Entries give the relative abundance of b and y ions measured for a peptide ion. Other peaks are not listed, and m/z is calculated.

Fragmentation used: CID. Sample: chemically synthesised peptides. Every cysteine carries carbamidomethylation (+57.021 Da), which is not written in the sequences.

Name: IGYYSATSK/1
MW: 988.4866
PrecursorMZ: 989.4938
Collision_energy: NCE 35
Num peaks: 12
334.176 13 b3
335.193 33 y3
406.230 39 y4
493.262 100 y5
497.239 15 b4
584.271 9 b5
655.309 28 b6
656.325 80 y6
756.356 16 b7
819.388 65 y7
843.388 26 b8
876.410 43 y8

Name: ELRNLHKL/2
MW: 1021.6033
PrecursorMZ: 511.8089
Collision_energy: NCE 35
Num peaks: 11
243.134 2 b2
260.197 12 y2
382.214 12 b6++
390.746 2 y6++
397.256 4 y3
399.235 1 b3
446.262 100 b7++
447.288 21 y7++
626.362 4 b5
763.421 27 b6
780.484 1 y6

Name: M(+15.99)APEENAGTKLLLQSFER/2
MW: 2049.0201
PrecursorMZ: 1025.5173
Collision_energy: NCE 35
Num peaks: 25
538.262 10 y4
567.338 2 y9++
666.321 12 y5
738.912 5 y13++
759.298 5 b7
779.405 25 y6
803.433 10 y14++
867.955 2 y15++
892.489 22 y7
916.481 100 y16++
917.367 8 b9
952.000 10 y17++
1005.573 22 y8
1133.668 12 y9
1158.546 5 b11
1234.715 8 y10
1271.630 8 b12
1291.737 30 y11
1362.774 12 y12
1384.714 5 b13
1476.817 18 y13
1512.773 8 b14
1605.859 5 y14
1831.955 5 y16
1875.916 5 b17

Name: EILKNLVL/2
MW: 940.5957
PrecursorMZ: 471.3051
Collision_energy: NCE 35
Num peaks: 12
231.170 20 y2
242.660 5 b4++
243.134 10 b2
350.242 5 y6++
356.218 10 b3
405.758 100 b7++
406.784 2 y7++
458.297 11 y4
586.392 18 y5
699.476 25 y6
711.440 23 b6
810.508 69 b7

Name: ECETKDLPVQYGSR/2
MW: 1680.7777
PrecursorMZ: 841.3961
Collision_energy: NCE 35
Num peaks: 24
319.172 3 y3
403.711 5 y7++
419.123 2 b3
482.236 8 y4
520.171 2 b4
581.814 3 y10++
610.294 11 y5
632.338 14 y11++
648.266 3 b5
696.859 5 y12++
709.363 3 y6
710.824 2 b12++
763.293 14 b6
776.875 24 y13++
806.416 100 y7
876.377 19 b7
919.500 43 y8
1034.526 56 y9
1072.498 3 b9
1162.621 11 y10
1200.557 3 b10
1263.669 11 y11
1363.620 3 b11
1392.712 3 y12

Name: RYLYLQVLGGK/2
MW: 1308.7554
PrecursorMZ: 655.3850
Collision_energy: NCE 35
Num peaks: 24
204.134 9 y2
261.156 48 y3
320.172 2 b2
355.205 4 b5++
374.240 52 y4
419.235 4 b6++
433.256 7 b3
468.769 11 b7++
473.308 24 y5
525.311 2 b8++
553.821 2 b9++
582.332 2 b10++
596.319 28 b4
601.367 15 y6
709.403 30 b5
714.451 13 y7
837.462 68 b6
877.514 13 y8
936.530 92 b7
990.598 7 y9
1049.614 100 b8
1106.636 47 b9
1153.662 14 y10
1163.657 35 b10

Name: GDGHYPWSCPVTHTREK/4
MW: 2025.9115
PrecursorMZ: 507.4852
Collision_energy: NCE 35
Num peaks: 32
173.056 2 b2
314.130 3 b6++
323.182 5 y8+++
367.136 2 b4
376.526 8 y9+++
386.209 1 y6++
405.536 10 y10+++
407.169 45 b7++
432.257 2 y3
435.743 4 y7++
450.685 16 b8++
467.563 1 y11+++
484.270 100 y8++
498.879 31 b13+++
499.914 5 y12+++
530.199 14 b5
533.304 2 y4
554.268 2 y13+++
564.285 32 y9++
599.955 2 y14+++
607.801 55 y10++
618.962 30 y15+++
627.252 42 b6
628.761 2 b11++
657.304 6 y16+++
670.363 1 y5
700.841 6 y11++
749.367 2 y12++
771.411 2 y6
813.331 4 b7
830.899 2 y13++
900.363 2 b8

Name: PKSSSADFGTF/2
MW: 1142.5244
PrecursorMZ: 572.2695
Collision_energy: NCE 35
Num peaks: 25
166.086 14 y1
226.155 24 b2
244.129 3 b5++
267.134 29 y2
313.187 6 b3
324.155 9 y3
337.161 2 b7++
400.219 7 b4
410.695 4 b8++
439.206 5 b9++
471.224 58 y4
487.251 12 b5
489.730 50 b10++
523.743 5 y10++
558.288 41 b6
586.251 6 y5
657.288 8 y6
673.315 100 b7
744.320 5 y7
820.384 56 b8
831.352 18 y8
877.405 42 b9
918.384 12 y9
978.453 53 b10
1046.479 4 y10

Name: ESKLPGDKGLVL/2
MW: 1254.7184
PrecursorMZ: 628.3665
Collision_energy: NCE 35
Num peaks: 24
231.170 5 y2
345.177 10 b3
399.740 2 y8++
401.276 2 y4
428.232 8 b8++
456.282 5 y9++
456.743 5 b9++
458.261 27 b4
513.285 29 b10++
520.329 12 y10++
529.371 10 y5
555.314 5 b5
562.819 62 b11++
563.845 58 y11++
612.335 3 b6
644.398 2 y6
701.419 5 y7
727.362 7 b7
798.472 100 y8
855.457 4 b8
911.556 16 y9
912.479 7 b9
1025.563 10 b10
1124.631 3 b11

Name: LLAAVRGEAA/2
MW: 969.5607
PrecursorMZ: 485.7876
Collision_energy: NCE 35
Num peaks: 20
161.092 7 y2
227.175 39 b2
298.213 11 b3
341.224 5 b7++
347.156 5 y4
369.250 11 b4
372.704 7 y8++
405.745 12 b8++
429.246 17 y9++
441.264 72 b9++
468.318 16 b5
503.257 12 y5
602.326 22 y6
624.419 12 b6
673.363 21 y7
681.441 1 b7
744.400 100 y8
810.483 22 b8
857.484 3 y9
881.520 2 b9